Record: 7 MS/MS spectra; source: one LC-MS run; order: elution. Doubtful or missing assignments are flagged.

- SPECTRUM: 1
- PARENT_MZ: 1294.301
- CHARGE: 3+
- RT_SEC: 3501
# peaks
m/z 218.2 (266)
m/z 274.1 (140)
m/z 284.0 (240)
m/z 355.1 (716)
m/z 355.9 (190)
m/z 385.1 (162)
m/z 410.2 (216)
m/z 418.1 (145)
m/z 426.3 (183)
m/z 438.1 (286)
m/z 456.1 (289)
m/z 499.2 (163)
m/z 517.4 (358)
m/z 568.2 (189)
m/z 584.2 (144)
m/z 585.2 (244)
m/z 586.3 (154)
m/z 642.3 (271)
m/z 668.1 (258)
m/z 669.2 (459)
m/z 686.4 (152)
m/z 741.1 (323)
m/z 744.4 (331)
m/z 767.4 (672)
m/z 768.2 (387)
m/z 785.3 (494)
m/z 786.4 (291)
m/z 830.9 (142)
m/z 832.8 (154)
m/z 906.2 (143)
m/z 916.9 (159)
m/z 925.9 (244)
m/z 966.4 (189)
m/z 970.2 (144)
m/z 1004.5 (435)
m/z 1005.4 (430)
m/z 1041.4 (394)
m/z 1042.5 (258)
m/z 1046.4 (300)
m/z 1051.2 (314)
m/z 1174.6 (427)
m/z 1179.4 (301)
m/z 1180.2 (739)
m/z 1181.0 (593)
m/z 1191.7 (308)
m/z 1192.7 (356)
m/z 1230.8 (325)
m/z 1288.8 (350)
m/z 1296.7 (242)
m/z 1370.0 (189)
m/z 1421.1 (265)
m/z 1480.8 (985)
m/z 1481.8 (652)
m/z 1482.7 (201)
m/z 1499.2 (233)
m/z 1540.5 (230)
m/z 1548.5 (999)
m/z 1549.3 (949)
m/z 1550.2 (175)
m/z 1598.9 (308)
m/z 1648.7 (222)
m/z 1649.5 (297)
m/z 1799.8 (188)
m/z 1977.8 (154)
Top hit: PGEATETVPAAEQELHQPQVESAPSPSAPAEGAVVAEAK picked at isotope +1
Match confidence: probable
Mods: none | Explained intensity: 50% | Taxon: Xenopus laevis
What each peak is: 218.2 = y2; 284.0 = b3; 355.1 = b4; 355.9 = b4 iso1; 418.1 = y4; 438.1 = b5-H2O; 456.1 = b5; 499.2 = y5-H2O; 517.4 = y5; 585.2 = b6; 686.4 = b7; 741.1 = y16 2+; 744.4 = y8; 767.4 = b8-H2O; 768.2 = b8-H2O iso1; 785.3 = b8; 786.4 = b8 iso1; 830.9 = b16 2+; 1041.4 = y11; 1042.5 = y11 iso1; 1046.4 = y22 2+; 1179.4 = y24 2+; 1191.7 = b23-H2O 2+; 1296.7 = y14; 1480.8 = y16; 1481.8 = y16 iso1; 1548.5 = y31 2+; 1648.7 = y33 2+

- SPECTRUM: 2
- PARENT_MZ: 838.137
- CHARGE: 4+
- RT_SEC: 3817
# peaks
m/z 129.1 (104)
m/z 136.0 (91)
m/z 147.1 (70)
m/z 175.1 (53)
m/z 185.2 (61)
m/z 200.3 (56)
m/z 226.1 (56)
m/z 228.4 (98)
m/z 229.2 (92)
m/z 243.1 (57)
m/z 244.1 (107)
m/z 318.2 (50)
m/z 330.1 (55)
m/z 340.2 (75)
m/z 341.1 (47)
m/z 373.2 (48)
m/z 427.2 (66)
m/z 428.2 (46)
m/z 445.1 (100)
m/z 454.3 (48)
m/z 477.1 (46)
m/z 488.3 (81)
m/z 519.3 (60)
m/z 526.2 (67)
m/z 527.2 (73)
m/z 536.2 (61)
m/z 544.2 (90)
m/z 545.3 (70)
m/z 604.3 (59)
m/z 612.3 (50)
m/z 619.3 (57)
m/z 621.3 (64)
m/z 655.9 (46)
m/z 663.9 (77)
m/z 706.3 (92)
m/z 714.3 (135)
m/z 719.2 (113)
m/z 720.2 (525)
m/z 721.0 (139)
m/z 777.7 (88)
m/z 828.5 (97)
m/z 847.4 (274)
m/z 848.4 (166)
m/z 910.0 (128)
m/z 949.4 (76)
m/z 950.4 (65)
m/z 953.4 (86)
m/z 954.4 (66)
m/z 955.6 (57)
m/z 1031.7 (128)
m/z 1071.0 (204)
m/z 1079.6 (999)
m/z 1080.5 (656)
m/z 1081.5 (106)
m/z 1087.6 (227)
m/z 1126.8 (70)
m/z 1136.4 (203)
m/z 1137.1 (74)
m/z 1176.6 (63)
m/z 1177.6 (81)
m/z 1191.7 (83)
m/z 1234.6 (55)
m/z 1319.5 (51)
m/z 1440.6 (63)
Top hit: SGNADVYENEIPGGQYTN(deam)LHFQAHSMGLGNK
Match confidence: uncertain
Alternative assignments: SGNADVYENEIPGGQYTNLHFQ(deam)AHSMGLGNK - uncertain
The doubt is over which residue is modified.
What each peak is (top candidate): 129.1 = y1-H2O; 136.0 = imm. Y; 147.1 = y1; 243.1 = y2-H2O; 244.1 = y2-NH3; 318.2 = y3; 330.1 = b4; 427.2 = b5-H2O; 445.1 = b5; 488.3 = y5; 526.2 = b6-H2O; 527.2 = b6-NH3; 544.2 = b6; 619.3 = y6; 663.9 = y12 2+; 706.3 = y7; 720.2 = y20 3+; 828.5 = y15 2+; 910.0 = y16 2+; 1071.0 = y20-NH3 2+ or y20-H2O 2+; 1079.6 = y20 2+; 1136.4 = y21 2+; 1191.7 = y22-H2O 2+

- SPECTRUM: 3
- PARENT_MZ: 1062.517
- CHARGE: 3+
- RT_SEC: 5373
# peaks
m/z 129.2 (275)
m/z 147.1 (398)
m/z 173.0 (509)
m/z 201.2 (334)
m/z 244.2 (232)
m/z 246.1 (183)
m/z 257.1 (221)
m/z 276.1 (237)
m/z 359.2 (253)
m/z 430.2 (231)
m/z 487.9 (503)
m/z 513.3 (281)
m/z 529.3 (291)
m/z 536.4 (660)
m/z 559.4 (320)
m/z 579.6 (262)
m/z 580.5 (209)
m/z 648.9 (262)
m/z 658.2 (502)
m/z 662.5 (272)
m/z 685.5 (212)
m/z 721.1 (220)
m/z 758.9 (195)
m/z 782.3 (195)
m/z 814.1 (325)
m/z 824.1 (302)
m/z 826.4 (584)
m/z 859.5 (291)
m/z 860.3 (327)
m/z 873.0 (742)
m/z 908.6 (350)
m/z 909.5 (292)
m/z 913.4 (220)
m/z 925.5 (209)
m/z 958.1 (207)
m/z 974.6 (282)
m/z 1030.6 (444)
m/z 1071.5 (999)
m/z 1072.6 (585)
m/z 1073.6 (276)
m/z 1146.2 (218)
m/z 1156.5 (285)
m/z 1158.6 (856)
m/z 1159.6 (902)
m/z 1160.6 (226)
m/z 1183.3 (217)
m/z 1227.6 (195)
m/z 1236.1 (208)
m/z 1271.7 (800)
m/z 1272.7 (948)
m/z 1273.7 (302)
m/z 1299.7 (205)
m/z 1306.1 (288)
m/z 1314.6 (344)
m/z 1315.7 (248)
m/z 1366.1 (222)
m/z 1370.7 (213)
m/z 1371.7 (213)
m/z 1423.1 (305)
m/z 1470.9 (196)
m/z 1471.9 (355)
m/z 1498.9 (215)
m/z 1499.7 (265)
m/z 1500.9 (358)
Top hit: S(ph)GEGMGIRLDSASAFQGAVISPHYDSLLVK
Match confidence: uncertain
Alternative assignments: SGEGMGIRLDS(ph)ASAFQGAVISPHYDSLLVK - outside chance; SGEGMGIRLDSAS(ph)AFQGAVISPHYDSLLVK - outside chance
The doubt is over which residue is modified.
What each peak is (top candidate): 147.1 = y1; 246.1 = y2; 359.2 = y3; 487.9 = y8 2+; 536.4 = y9 2+; 559.4 = y5; 814.1 = y15 2+; 824.1 = b17-H3PO4 2+; 859.5 = b18-H3PO4 2+; 873.0 = b17 2+; 908.6 = b18 2+; 958.1 = b19 2+; 974.6 = y8; 1071.5 = y9; 1072.6 = y9 iso1; 1156.5 = b12-H3PO4; 1158.6 = y10; 1159.6 = y22 2+; 1183.3 = b11; 1271.7 = y11; 1370.7 = y12; 1371.7 = y12 iso1; 1470.9 = b28 2+; 1498.9 = y14

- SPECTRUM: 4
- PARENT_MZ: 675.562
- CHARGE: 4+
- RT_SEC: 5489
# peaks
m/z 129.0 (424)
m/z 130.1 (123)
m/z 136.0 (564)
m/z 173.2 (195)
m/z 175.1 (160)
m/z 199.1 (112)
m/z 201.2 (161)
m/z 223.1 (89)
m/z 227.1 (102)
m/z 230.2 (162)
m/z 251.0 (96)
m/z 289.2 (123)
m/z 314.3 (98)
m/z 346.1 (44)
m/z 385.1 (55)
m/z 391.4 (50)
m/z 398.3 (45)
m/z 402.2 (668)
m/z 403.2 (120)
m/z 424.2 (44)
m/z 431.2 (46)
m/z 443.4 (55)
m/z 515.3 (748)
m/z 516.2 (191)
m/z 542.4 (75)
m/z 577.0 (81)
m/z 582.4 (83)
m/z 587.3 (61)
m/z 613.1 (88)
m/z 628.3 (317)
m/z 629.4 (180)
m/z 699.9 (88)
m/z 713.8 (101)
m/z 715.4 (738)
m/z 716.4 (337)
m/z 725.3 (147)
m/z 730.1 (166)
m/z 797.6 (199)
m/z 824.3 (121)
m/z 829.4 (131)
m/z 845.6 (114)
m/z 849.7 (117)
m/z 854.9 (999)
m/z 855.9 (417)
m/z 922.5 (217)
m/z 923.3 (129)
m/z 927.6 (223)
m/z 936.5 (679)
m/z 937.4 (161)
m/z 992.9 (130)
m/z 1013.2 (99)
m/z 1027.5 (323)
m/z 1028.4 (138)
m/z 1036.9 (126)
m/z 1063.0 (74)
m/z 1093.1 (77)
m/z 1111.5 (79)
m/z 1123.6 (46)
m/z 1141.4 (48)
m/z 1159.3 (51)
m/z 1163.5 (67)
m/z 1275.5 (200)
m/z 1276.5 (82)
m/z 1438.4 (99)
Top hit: CCT(-h2o)KPESERM(ox)PCTEDYLSLILNR
Match confidence: uncertain
Alternative assignments: CCTKPE(-h2o)SERM(ox)PCTEDYLSLILNR - outside chance
The doubt is over which residue is modified.
What each peak is (top candidate): 136.0 = imm. Y; 175.1 = y1; 289.2 = y2; 402.2 = y3; 403.2 = y3 iso1; 515.3 = y4; 516.2 = y4 iso1; 582.4 = b10 2+; 628.3 = y5; 715.4 = y6; 716.4 = y6 iso1; 797.6 = b14 2+; 854.9 = b15 2+; 936.5 = b16 2+; 992.9 = b17 2+; 1027.5 = b18-H2O 2+; 1036.9 = b18 2+; 1163.5 = b10

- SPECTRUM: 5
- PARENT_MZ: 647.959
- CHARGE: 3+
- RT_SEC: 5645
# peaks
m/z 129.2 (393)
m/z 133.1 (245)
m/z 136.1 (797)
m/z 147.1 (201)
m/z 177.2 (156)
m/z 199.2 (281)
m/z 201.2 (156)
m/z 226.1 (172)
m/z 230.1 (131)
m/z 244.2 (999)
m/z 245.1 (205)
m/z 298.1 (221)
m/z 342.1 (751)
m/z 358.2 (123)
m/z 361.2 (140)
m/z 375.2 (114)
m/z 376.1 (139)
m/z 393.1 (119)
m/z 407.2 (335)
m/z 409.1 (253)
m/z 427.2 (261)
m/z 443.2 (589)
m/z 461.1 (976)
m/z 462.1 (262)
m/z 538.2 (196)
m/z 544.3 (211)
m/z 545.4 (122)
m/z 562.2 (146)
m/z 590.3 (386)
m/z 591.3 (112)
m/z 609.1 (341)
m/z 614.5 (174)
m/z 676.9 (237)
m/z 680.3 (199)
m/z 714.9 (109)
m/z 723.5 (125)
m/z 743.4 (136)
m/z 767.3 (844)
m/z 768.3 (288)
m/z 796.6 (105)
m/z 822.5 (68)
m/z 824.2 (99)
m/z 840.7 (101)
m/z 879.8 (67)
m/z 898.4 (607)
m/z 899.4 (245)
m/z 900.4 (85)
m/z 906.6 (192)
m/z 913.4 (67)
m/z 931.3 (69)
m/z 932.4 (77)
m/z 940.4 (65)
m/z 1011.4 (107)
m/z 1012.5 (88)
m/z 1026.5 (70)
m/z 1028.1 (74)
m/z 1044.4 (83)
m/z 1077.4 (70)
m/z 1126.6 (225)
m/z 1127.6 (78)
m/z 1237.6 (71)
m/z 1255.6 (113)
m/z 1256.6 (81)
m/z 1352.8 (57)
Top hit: YD(-h2o)DITPEDIMSAAMYPK
Match confidence: uncertain
Alternative assignments: YDD(-h2o)ITPEDIMSAAMYPK - uncertain
The doubt is over which residue is modified.
What each peak is (top candidate): 129.2 = y1-H2O; 136.1 = imm. Y; 147.1 = y1; 226.1 = y2-H2O; 244.2 = y2; 376.1 = b3; 407.2 = y3; 538.2 = y4; 562.2 = a5; 590.3 = b5; 591.3 = b5 iso1; 609.1 = y5; 676.9 = y12 2+; 680.3 = y6; 767.3 = y7; 898.4 = y8 or b16 2+; 913.4 = b8-H2O; 931.3 = b8; 1011.4 = y9; 1012.5 = y9 iso1; 1026.5 = b9-H2O; 1044.4 = b9; 1126.6 = y10; 1127.6 = y10 iso1; 1237.6 = y11-H2O; 1255.6 = y11; 1256.6 = y11 iso1

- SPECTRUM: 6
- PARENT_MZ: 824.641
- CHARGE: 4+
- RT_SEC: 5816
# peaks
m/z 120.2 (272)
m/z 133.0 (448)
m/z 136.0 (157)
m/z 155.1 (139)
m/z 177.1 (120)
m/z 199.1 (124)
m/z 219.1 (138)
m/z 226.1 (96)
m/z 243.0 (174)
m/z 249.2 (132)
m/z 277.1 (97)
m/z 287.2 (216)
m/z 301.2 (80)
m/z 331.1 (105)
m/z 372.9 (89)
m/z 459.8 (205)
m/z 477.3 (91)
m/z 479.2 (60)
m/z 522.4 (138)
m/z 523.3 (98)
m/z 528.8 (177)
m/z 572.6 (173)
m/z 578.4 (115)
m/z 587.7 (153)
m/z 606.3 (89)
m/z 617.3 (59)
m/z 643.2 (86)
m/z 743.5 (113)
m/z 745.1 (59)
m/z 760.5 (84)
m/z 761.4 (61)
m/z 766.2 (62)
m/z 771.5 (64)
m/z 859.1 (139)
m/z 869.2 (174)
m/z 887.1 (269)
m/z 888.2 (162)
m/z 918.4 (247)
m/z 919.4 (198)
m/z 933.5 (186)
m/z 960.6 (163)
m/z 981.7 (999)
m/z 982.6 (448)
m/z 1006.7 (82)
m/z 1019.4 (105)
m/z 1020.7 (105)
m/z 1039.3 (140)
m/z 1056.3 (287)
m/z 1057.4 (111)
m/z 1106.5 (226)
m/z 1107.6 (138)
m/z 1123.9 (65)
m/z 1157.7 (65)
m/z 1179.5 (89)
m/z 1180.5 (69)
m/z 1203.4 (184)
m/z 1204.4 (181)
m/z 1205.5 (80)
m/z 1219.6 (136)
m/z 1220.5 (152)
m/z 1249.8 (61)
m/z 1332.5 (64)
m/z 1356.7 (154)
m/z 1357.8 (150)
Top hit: IYAEDPDNNFMPGAGPLLHLSTPPSDVFTR plus an aluminium ion in place of three protons (+23.958 Da), site not determined
Match confidence: uncertain
What each peak is: 120.2 = imm. F; 136.0 = imm. Y; 249.2 = a2; 277.1 = b2; 459.8 = y8 2+; 477.3 = b4; 522.4 = y4; 528.8 = b9 2+; 869.2 = y16 2+; 918.4 = y8; 981.7 = y19 2+; 1019.4 = y9; 1039.3 = b9-NH3 or b19 2+; 1056.3 = b9; 1057.4 = b9 iso1; 1106.5 = y10; 1107.6 = y10 iso1; 1203.4 = b10; 1219.6 = y11; 1356.7 = y12; 1357.8 = y12 iso1

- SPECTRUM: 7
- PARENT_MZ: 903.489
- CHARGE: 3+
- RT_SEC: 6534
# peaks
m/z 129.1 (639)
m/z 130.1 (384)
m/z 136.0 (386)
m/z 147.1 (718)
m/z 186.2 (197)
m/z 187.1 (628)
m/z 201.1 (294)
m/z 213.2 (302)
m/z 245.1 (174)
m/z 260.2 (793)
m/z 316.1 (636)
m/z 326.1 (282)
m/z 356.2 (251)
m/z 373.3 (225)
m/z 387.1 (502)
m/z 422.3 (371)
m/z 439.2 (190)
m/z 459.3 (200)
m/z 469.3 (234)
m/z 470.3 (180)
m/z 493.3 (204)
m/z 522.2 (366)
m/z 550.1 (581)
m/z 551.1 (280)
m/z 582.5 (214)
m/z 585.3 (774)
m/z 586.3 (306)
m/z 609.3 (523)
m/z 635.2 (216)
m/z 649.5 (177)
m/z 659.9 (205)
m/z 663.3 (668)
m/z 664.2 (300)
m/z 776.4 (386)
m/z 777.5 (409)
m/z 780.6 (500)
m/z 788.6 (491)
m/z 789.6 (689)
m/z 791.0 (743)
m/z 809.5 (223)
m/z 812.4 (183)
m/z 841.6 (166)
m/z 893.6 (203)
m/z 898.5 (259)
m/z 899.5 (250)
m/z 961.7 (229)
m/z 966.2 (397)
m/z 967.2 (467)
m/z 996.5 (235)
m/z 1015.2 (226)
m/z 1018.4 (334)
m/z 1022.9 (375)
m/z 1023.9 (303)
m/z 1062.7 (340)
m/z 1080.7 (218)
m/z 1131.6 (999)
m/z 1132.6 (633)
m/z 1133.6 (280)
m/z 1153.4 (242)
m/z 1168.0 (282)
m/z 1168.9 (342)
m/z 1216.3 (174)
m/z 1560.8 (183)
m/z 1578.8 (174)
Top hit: not identified

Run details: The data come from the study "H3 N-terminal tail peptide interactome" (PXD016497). Taxon: Xenopus laevis. Streptavidin beads carrying biotinylated H3.3 tail peptides incubated with interphase or mitotic egg extracts, washed, on-bead trypsin/LysC digestion, C18 StageTip desalting; RSLCnano nanoLC coupled to an Orbitrap Fusion Tribrid; Sequest HF search (Proteome Discoverer). Conditions of this sample: material: egg extract; extract: biotinylated H3.3 N-terminal tail peptide pull-down, streptavidin beads. Digestion: trypsin. Fragmentation | HCD. Fragment m/z values are accurate only to about 0.5.